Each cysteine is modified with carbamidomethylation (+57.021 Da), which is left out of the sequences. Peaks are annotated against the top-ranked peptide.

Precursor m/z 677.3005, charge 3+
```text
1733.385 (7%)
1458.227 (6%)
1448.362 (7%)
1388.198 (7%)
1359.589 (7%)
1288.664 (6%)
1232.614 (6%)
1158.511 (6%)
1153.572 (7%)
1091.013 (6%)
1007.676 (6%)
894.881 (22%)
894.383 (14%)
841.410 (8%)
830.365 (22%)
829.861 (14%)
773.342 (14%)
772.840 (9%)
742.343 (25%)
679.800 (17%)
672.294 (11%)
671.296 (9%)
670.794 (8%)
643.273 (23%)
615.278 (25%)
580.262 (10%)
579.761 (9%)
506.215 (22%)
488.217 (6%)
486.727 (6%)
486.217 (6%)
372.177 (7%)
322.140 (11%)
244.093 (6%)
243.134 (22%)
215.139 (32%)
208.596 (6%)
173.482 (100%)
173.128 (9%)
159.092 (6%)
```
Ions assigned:
mz,ion
159.092,immonium W
215.139,a(2)
243.134,b(2)
244.093,EN internal
322.140,y(6)^2
372.177,b(3)
486.217,b(4)
486.727,y(9)^2
506.215,y(5)
579.761,y(11)^2
580.262,y(11)^2 iso1
615.278,y(12)^2
643.273,y(6)
670.794,y(13)-H2O^2
671.296,prec-H2O^3
672.294,b(5)
679.800,y(13)^2
742.343,y(7)
772.840,y(14)^2
773.342,y(14)^2 iso1
829.861,y(15)^2
830.365,y(15)^2 iso1
841.410,y(8)
894.383,y(16)^2
894.881,y(16)^2 iso1
1158.511,y(11)
Assignment: LEENWEAGEMVVHGCGGR (99%)
Modifications: only the fixed ones
Elemental formula: C84H128N26O29S2
Calculated monoisotopic mass: 2028.8782 Da
Mass error: +0.7 ppm
Matched intensity: 66%
Neutral mass: 2028.880 Da
Order not shown by the fragments: L1-E2, G8-E9, G14-R18

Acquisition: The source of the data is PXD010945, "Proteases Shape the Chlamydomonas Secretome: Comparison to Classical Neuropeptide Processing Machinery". Sample source (organism): Chlamydomonas reinhardtii. Sample conditions: material: soluble secretome of mating gametes; extract: SDS-PAGE gel slice, tryptic digest. Enzyme used for proteolysis: trypsin. Instrument: Orbitrap Fusion, HCD.